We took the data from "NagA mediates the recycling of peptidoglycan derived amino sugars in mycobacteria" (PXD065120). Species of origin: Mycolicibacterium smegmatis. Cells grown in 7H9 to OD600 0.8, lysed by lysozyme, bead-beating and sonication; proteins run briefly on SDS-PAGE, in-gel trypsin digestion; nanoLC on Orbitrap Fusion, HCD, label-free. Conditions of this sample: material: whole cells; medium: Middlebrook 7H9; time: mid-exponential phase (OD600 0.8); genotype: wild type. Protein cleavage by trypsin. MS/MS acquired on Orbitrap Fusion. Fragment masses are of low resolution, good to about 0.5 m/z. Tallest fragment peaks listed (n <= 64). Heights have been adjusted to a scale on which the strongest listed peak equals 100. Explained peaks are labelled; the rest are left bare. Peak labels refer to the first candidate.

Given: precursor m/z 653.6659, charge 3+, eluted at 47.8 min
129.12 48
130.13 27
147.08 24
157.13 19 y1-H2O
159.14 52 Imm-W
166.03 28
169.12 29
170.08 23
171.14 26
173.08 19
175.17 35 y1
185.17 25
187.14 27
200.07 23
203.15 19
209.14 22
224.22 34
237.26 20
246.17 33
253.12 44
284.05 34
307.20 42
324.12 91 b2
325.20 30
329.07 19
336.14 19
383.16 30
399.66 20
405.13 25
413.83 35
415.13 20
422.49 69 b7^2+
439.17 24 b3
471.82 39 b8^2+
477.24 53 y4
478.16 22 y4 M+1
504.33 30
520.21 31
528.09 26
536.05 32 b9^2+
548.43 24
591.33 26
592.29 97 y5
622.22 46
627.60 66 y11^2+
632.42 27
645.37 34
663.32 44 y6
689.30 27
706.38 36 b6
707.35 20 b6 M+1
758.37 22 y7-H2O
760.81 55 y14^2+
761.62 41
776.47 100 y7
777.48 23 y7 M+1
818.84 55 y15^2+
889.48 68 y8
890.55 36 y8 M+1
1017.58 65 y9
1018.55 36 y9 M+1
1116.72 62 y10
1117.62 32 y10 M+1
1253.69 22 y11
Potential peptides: {"WHDPAVHVQLLADSNTR": 0.99}
Backbone bonds with an ion: 11 of 16; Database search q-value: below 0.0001; Protein match: Antigen 85-C (MSMEG_6396, A0R621); Location: 210-226; Species: Mycolicibacterium smegmatis; Precursor neutral mass: 1957.976 Da